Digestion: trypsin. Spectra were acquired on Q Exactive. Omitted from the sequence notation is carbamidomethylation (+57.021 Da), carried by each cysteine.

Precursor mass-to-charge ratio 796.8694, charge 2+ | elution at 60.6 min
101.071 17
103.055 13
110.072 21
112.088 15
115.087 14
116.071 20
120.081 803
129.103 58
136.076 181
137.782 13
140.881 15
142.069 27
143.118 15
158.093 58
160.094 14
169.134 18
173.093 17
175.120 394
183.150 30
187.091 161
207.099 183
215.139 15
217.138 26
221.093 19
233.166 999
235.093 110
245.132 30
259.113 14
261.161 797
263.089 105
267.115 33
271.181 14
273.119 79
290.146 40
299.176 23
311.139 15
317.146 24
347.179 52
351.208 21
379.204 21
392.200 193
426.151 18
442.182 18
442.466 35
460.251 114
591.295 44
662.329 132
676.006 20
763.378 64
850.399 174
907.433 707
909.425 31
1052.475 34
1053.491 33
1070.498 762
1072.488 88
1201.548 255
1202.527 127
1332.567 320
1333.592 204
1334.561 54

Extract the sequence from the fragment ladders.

For precursor m/z 796.8694 and charge 2+: neutral mass 1591.724 Da.

Here is the y series, read from the C-terminus and starting from water plus a proton (19.018):
y1 175.120: +156.102 = R
y2 290.146: +115.026 = D
y4 460.251: +170.105 = a gap that may be A + V, or G + L/I (this step gives no order)
y5 591.295: +131.044 = M
y6 662.329: +71.034 = A
y7 763.378: +101.049 = T
y8 850.399: +87.021 = S
y9 907.433: +57.034 = G
y10 1070.498: +163.065 = Y
y11 1201.548: +131.050 = M
The gap from the last y ion to the whole peptide (MH+) is 391.18, which corresponds to a gap, not read here

b series read N-terminus first; origin at a proton (1.007):
b2 261.161: +260.154 = a gap that may be F + L/I (this step gives no order)
b3 392.200: +131.039 = M

These singly charged ions give only part of the sequence: <gap 260.154>MMYGSTAM<gap 170.105>DR.

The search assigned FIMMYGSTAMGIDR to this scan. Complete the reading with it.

FI weighs 260.152, for the gap of 260.154.
GI weighs 170.106, for the gap of 170.105.
Peptide mass: 1591.720 Da (calculated).

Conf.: 99%
Annotation:
m/z 175.120: y1+
m/z 290.146: y2+
m/z 460.251: y4+
m/z 591.295: y5+
m/z 662.329: y6+
m/z 763.378: y7+
m/z 850.399: y8+
m/z 907.433: y9+
m/z 1070.498: y10+
m/z 1201.548: y11+
m/z 1332.567: y12+
m/z 261.161: b2+
m/z 392.200: b3+
m/z 158.093: y1-NH3+
m/z 273.119: y2-NH3+
m/z 1052.475: y10-H2O+
m/z 233.166: a2+
m/z 173.093: internal TA
m/z 217.138: internal IM-CO
m/z 221.093: internal YG
m/z 235.093: internal MM-CO
m/z 245.132: internal IM
m/z 263.089: internal MM
m/z 317.146: internal GSTA
m/z 426.151: internal MMY
m/z 112.088: imm(R-NH3)
m/z 120.081: imm(F)
m/z 136.076: imm(Y)